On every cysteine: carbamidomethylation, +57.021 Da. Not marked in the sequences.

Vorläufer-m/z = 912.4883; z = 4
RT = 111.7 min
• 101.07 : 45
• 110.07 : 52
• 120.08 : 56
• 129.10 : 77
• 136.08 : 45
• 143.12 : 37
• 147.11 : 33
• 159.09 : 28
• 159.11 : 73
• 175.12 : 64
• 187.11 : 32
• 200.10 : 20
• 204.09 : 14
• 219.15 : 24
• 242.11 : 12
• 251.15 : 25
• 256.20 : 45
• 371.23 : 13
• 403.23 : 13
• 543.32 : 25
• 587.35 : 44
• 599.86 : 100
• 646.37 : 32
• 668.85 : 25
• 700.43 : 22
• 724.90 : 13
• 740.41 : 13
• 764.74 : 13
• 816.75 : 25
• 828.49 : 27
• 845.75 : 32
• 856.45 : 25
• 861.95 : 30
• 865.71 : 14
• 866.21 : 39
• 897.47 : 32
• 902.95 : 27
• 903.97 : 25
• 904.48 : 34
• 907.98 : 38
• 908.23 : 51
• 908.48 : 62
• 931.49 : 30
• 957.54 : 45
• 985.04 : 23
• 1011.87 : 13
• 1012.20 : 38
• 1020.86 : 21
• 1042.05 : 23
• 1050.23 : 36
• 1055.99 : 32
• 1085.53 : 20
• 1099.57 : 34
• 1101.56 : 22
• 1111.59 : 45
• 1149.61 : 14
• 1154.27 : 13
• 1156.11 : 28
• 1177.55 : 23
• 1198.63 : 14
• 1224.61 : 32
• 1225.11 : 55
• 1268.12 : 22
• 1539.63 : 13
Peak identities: 175.12 -> y1 +R, 403.23 -> y3 +VE, 587.35 -> y5 +AI, 700.43 -> y6 +L, 828.49 -> y7 +Q, 957.54 -> y8 +E, 543.32 -> y9^2+ +K, 599.86 -> y10^2+ +L, 1042.05 -> y18^2+, 1099.57 -> y19^2+ +D, 1156.11 -> y20^2+ +L, 1011.87 -> y26^3+, 865.71 -> y30^4+, 187.11 -> b2 +SV, 856.45 -> b8, 1198.63 -> b11 +TQL, 724.90 -> b13^2+ +HL, 1224.61 -> b22^2+, 159.11 -> a2, 907.98 -> precursor-17^4+, 371.23 -> internal LKE, 101.07 -> immonium Q, 110.07 -> immonium H, 908.23 -> precursor-17^4+ 13C, 908.48 -> precursor-17^4+ 13C2, 1012.20 -> y26^3+ 13C, 1225.11 -> b22^2+ 13C
Interpretation: SVQGQLKDTQLHLDDALRGQEDLKEQLAIVER picked at isotope +1
Confidence: very likely
Could also be: none
Modifications: none
Molecular formula: C155H261N47O54
Theoretical neutral mass: 3644.9122 Da
Neutral mass: 3645.924 Da (M+1 peak)

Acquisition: The origin of the sample is Homo sapiens. Sample details: method: strong cation exchange fractionation; extract: strong cation exchange peptide fraction; fraction: SCX fraction X. Cleavage enzyme: trypsin. Fragmentation used: HCD.